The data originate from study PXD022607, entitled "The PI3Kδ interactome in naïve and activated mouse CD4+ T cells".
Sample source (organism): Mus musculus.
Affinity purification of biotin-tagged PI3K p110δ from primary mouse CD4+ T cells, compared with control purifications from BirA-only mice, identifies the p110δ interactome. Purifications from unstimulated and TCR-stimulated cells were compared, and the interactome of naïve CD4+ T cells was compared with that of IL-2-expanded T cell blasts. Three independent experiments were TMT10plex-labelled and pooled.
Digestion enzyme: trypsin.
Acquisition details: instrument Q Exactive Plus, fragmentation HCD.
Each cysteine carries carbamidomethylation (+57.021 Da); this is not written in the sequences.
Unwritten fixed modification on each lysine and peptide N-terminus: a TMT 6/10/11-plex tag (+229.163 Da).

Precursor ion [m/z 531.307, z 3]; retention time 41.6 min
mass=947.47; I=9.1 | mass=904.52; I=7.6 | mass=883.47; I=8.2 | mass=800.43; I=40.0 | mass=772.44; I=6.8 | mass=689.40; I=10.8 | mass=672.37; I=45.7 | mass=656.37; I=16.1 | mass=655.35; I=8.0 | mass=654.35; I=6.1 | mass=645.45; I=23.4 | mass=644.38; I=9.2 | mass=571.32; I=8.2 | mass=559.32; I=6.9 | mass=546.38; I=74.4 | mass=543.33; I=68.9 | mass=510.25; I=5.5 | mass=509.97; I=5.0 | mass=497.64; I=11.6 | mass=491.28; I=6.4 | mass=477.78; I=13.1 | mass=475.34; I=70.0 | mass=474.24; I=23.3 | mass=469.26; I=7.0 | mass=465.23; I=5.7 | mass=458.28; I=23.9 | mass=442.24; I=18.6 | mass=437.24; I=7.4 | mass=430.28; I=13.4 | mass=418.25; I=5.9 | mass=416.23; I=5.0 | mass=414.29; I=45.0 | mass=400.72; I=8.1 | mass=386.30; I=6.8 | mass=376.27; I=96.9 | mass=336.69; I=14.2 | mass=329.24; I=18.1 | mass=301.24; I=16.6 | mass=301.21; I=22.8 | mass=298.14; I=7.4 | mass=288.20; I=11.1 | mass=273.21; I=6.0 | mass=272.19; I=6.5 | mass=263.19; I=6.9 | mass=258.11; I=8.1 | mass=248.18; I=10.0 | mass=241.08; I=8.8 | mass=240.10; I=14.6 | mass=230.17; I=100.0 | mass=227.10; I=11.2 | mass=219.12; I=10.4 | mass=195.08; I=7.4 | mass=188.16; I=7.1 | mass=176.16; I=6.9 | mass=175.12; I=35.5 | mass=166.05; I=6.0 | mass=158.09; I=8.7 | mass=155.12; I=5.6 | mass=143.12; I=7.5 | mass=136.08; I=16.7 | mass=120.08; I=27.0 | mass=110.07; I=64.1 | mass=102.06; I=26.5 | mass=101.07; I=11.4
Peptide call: AIEEQM[+15.9949]VAVK
Match probability: 99%
Mods: oxidation on M6 | Molecular formula: C64[13C]8H124N14[15N]2O21S | Calculated mass: 1590.9057 Da | Backbone bonds with an ion: 9 of 9 | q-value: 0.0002 | Protein: RNA cytidine acetyltransferase (Nat10, Q8K224) | Protein positions: 913-922 | Measured neutral mass: 1590.899 Da
Matched peaks:
imm Q 101.07
imm E 102.06
tag ion 230.17
EQ-H2O internal 240.10
EQ internal 258.11
a1 273.21
b1 301.21
y1 376.27
a2 386.30
b2 414.29
y2 475.34
precursor-CH4SO^3 509.97
b3 543.33
y3 546.38
a4 644.38
y4 645.45
b4 672.37
a5 772.44
b5 800.43
b6-CH4SO 883.47
b6 947.47